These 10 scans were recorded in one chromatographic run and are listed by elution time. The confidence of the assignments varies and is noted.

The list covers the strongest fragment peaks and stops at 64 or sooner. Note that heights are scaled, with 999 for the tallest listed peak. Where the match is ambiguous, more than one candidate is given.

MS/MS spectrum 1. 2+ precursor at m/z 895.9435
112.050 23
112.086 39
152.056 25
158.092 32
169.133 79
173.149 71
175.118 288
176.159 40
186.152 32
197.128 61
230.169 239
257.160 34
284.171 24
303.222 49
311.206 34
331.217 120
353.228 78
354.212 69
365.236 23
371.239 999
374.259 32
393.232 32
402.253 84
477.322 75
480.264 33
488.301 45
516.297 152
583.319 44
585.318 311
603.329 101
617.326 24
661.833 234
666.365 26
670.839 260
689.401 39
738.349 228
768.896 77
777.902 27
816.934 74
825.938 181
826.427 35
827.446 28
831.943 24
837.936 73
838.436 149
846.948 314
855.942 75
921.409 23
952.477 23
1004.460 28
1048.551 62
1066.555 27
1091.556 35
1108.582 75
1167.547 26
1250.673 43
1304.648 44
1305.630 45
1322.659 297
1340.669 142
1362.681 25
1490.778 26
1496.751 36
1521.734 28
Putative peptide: [TMT6plex]-TANS[Phospho]PGSGARPDPVR
Conf.: 95%
Bond coverage: 7 of 14
Order not shown by the fragments: P5-R10, P11-D12, P13-V14
Peaks accounted for:
371.239 y3
846.948 prec-H3PO4 2+
585.318 b4-H3PO4
1322.659 b12-H3PO4
175.118 y1
230.169 cleaved tag
661.833 b12-H3PO4 2+
516.297 b3
331.217 b1
402.253 b2
169.133 internal-PV-CO
353.228 y3-H2O
1108.582 y11
354.212 y3-NH3
197.128 internal-PV
303.222 a1
488.301 a3
583.319 y5
112.086 immonium R-NH3
1091.556 y11-NH3
826.427 b7-H3PO4
257.160 y2-NH3
158.092 y1-NH3
374.259 a2
1362.681 y14-H3PO4

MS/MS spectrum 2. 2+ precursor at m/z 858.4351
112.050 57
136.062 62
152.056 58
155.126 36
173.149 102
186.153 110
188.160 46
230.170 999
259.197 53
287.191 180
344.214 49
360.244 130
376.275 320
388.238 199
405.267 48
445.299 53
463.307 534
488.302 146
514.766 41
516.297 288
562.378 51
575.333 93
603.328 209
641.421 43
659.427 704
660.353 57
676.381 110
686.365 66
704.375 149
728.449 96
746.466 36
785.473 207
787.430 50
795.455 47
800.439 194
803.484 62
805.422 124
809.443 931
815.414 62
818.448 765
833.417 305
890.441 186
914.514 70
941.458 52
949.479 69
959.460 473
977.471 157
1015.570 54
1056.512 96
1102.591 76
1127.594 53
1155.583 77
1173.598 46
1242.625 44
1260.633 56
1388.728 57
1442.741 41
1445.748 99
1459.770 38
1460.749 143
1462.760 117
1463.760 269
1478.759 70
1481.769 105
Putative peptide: [TMT6plex]-GTQSTEGS[Phospho]PVSK[TMT6plex]
Conf.: 99%
Bond coverage: 11 of 11
Order not shown by the fragments: none
Peaks accounted for:
230.170 cleaved tag
809.443 prec-H3PO4 2+
659.427 y4
463.307 y2
959.460 b8-H3PO4
376.275 y1
833.417 b6
516.297 b3
603.328 b4
785.473 y6-H3PO4
388.238 b2
890.441 b7
287.191 b1
704.375 b5
488.302 a3
360.244 a2
805.422 a6
676.381 a5
728.449 y5-H3PO4
1056.512 b9-H3PO4
575.333 a4
1155.583 b10-H3PO4
1102.591 y9-H3PO4
914.514 y7-H3PO4
686.365 b5-H2O
815.414 b6-H2O
445.299 y2-H2O
259.197 a1
562.378 y3
641.421 y4-H2O

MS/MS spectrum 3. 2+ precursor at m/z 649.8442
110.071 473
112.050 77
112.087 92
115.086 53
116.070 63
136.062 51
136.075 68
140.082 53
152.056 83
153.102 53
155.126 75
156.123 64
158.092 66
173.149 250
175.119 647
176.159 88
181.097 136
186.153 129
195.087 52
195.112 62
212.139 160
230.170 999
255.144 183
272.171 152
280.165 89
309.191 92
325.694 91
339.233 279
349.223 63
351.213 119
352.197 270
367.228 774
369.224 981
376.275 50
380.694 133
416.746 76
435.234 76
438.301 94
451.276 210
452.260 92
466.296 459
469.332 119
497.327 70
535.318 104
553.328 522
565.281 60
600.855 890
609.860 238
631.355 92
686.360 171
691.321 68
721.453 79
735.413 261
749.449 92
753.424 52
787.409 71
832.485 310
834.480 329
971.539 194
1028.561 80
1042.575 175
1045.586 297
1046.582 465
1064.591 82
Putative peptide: [TMT6plex]-HVSPVT[Phospho]PPR
Conf.: 99%
Bond coverage: 8 of 8
Order not shown by the fragments: none
Peaks accounted for:
230.170 cleaved tag
369.224 y3
600.855 prec-H3PO4 2+
367.228 b1
175.119 y1
553.328 b3
110.071 immonium H
466.296 b2
834.480 y8-H3PO4
832.485 b6-H3PO4
339.233 a1
352.197 y3-NH3
735.413 y7-H3PO4
255.144 y2-NH3
272.171 y2
351.213 y3-H2O
535.318 b3-H2O
438.301 a2
452.260 y4-H3PO4
749.449 b5
112.087 immonium R-NH3
325.694 b4 2+
721.453 a5
416.746 b6-H3PO4 2+
158.092 y1-NH3
195.112 internal-PP

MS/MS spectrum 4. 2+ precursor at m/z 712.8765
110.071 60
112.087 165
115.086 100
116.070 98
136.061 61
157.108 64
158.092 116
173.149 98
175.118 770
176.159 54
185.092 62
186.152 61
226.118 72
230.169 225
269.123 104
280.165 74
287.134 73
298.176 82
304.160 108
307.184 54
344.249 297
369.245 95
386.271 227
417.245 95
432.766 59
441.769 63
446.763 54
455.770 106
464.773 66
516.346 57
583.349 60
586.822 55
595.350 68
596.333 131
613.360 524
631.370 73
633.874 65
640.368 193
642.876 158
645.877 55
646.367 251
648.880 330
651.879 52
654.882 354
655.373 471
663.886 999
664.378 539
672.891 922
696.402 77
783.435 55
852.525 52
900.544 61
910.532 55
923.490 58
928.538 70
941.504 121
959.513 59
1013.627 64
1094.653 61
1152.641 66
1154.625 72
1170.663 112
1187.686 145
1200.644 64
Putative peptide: [TMT6plex]-RASSPS[Phospho]LIER
Conf.: 50%
Could also be: [TMT6plex]-RASS[Phospho]PSLIER (50%)
These differ only in where the modification sits.
Peaks accounted for (best match):
663.886 prec-H3PO4 2+
175.118 y1
613.360 b4-H2O
386.271 b1
230.169 cleaved tag
112.087 immonium R-NH3
941.504 y9-H3PO4
158.092 y1-NH3
304.160 y2
455.770 b7-H3PO4 2+
417.245 y3
696.402 y6-H3PO4
631.370 b4
287.134 y2-NH3
157.108 y1-H2O
516.346 a3
910.532 b7-H3PO4
783.435 y7-H3PO4

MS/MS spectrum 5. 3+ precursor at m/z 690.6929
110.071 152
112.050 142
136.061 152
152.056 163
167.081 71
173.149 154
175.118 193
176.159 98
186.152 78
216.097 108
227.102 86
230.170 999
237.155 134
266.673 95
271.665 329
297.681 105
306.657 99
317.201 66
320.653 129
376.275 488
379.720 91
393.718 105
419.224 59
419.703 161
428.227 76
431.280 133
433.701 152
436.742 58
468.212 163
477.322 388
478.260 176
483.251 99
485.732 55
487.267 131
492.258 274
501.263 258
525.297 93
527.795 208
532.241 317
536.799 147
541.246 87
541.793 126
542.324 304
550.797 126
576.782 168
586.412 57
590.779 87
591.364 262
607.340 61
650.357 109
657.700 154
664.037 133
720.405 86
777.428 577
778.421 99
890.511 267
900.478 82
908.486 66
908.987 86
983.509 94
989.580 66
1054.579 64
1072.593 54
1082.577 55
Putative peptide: [TMT6plex]-SRS[Phospho]PESQVIGENTK[TMT6plex]
Conf.: 98%
Bond coverage: 11 of 13
Order not shown by the fragments: P4-E5, S6-Q7
Peaks accounted for:
230.170 cleaved tag
777.428 y5
376.275 y1
477.322 y2
271.665 b3-H3PO4 2+
532.241 b7-H2O 2+
542.324 b3-H3PO4
492.258 b7-H3PO4 2+
890.511 y6
591.364 y3
468.212 b6-H2O 2+
433.701 b5 2+
237.155 b2 2+
320.653 b3 2+
541.793 b8-H3PO4 2+
216.097 internal-SQ
983.509 b7-H3PO4
541.246 b7 2+
590.779 b8 2+
227.102 internal-PE
720.405 y4
428.227 b6-H3PO4 2+
989.580 y7
317.201 b1
1082.577 b8-H3PO4

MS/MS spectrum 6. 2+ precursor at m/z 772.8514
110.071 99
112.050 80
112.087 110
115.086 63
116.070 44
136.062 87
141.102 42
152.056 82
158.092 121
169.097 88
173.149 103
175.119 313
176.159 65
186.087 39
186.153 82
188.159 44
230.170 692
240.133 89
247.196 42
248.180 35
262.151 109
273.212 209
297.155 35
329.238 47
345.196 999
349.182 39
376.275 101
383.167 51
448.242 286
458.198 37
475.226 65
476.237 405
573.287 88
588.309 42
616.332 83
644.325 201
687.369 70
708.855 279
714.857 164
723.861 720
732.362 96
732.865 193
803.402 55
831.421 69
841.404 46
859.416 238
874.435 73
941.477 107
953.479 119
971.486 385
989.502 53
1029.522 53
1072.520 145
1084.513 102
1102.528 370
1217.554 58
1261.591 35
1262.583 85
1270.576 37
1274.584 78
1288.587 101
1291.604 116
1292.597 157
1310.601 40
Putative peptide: [TMT6plex]-DMPAAGSLGS[Phospho]SSR
Conf.: 80%
Could also be: [TMT6plex]-DMPAAGSLGSS[Phospho]SR (15%)
These differ only in where the modification sits.
Peaks accounted for (best match):
345.196 b1
723.861 prec-H3PO4 2+
230.170 cleaved tag
476.237 b2
971.486 y11-H3PO4
1102.528 y12-H3PO4
175.119 y1
448.242 a2
859.416 b7
644.325 b4
158.092 y1-NH3
112.087 immonium R-NH3
262.151 y2
732.362 y8-H3PO4
240.133 internal-PAA
169.097 internal-PA
573.287 b3
616.332 a4
874.435 y10-H3PO4
831.421 a7
475.226 y5-H3PO4
803.402 y9-H3PO4
1029.522 b9
841.404 b7-H2O
588.309 y6-H3PO4
141.102 internal-PA-CO
349.182 y3
297.155 internal-PAAG

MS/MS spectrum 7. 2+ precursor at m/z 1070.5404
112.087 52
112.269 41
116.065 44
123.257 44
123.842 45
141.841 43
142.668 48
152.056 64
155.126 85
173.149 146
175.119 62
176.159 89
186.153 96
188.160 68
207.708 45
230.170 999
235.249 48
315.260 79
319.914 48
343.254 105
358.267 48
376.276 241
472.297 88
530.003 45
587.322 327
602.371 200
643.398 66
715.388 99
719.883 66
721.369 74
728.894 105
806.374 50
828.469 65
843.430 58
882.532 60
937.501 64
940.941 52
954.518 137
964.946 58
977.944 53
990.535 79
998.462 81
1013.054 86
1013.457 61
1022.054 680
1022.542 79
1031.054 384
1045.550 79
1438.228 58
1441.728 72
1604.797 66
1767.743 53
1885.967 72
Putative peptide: [TMT6plex]-LEDQLSEGRNS[Phospho]PEK[TMT6plex]
Conf.: 65%
Could also be: [TMT6plex]-LEDQLS[Phospho]EGRNSPEK[TMT6plex] (35%)
These differ only in where the modification sits.
Peaks accounted for (best match):
230.170 cleaved tag
587.322 b3
376.276 y1
602.371 y3
343.254 b1
715.388 b4
472.297 b2
315.260 a1
828.469 b5
112.087 immonium R-NH3
358.267 y1-H2O

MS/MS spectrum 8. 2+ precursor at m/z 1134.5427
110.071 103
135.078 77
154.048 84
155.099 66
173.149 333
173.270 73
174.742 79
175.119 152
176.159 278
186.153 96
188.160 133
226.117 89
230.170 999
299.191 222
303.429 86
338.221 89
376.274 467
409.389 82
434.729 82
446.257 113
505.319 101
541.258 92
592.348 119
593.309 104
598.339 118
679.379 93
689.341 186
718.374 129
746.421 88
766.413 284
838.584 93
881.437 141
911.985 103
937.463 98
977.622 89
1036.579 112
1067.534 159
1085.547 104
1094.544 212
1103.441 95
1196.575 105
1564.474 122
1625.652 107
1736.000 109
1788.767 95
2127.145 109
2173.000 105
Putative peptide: [TMT6plex]-S[Phospho]FENVSVESVDSSSEK[TMT6plex]
Conf.: 95%
Bond coverage: 8 of 15
Order not shown by the fragments: S1-V7, S9-V10
Peaks accounted for:
230.170 cleaved tag
376.274 y1
766.413 y5
689.341 b4-H3PO4
1067.534 y8
881.437 y6
592.348 y3
446.257 b2-H3PO4
1196.575 y9
1085.547 prec-H3PO4 2+
505.319 y2
679.379 y4

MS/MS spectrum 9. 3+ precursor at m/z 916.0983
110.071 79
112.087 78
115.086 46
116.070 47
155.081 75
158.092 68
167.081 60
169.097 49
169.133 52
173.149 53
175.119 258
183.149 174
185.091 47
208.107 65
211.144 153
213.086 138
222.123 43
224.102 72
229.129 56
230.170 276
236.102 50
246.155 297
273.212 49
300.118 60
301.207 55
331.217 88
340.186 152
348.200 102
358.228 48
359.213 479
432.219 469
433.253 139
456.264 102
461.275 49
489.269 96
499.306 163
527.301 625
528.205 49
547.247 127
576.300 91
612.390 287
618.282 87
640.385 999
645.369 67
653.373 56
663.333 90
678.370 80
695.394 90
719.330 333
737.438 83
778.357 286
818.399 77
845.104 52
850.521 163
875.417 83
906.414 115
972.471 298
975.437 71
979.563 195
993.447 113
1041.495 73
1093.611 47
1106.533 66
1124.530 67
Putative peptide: [TMT6plex]-AGMSSNQSISS[Phospho]PVLDAVPRT[Phospho]PSR
Conf.: 30%
Could also be: [TMT6plex]-AGMSSNQSISS[Phospho]PVLDAVPRTPS[Phospho]R (30%); [TMT6plex]-AGMSSNQSIS[Phospho]SPVLDAVPRT[Phospho]PSR (10%); [TMT6plex]-AGMSSNQSIS[Phospho]SPVLDAVPRTPS[Phospho]R (10%)
These differ only in where the modification sits.
Peaks accounted for (best match):
230.170 cleaved tag
175.119 y1
433.253 y8-H3PO4 2+
348.200 y6-H3PO4 2+
489.269 b3
576.300 b4
663.333 b5
695.394 y6-H3PO4
875.417 y7-NH3
112.087 immonium R-NH3
975.437 b8-NH3
158.092 y1-NH3
645.369 y12-H3PO4 2+
301.207 b1
461.275 a3
273.212 a1
358.228 b2
1093.611 y10-H3PO4

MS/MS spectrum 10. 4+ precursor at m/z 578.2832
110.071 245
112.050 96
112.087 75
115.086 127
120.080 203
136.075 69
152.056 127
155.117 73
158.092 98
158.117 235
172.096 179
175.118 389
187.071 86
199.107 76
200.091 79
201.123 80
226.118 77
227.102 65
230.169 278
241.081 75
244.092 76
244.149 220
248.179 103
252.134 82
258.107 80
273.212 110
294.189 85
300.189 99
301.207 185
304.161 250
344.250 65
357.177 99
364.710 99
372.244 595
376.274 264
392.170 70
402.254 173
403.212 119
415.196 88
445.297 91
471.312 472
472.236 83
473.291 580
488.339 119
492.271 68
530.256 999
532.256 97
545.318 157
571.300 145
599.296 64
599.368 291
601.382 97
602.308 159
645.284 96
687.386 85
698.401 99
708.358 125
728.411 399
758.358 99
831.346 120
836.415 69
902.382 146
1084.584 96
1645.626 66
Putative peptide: [TMT6plex]-AAVQELS[Phospho]SSILAGEDPEER
Conf.: 35%
Could also be: [TMT6plex]-AAVQELSS[Phospho]SILAGEDPEER (30%); [TMT6plex]-AAVQELSSS[Phospho]ILAGEDPEER (30%)
These differ only in where the modification sits.
Peaks accounted for (best match):
530.256 y4
372.244 b2
471.312 b3
728.411 b5
175.118 y1
599.368 b4
230.169 cleaved tag
304.161 y2
301.207 b1
902.382 y8
831.346 y7
273.212 a1
357.177 internal-VQE
158.092 y1-NH3
645.284 y5
1084.584 b9-H3PO4
415.196 y3-H2O
187.071 internal-GE
258.107 internal-QE
201.123 internal-SI
199.107 internal-PE-CO
112.087 immonium R-NH3
227.102 internal-PE
344.250 a2

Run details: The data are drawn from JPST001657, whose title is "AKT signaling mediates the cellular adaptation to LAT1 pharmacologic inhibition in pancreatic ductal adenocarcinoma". Material from Homo sapiens was analysed. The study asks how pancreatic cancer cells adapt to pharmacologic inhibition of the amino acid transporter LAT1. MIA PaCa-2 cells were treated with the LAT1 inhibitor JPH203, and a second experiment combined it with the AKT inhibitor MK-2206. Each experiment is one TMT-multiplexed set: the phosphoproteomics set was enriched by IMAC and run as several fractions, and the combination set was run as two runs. The peptides result from digestion with trypsin. MS/MS acquired on Q Exactive.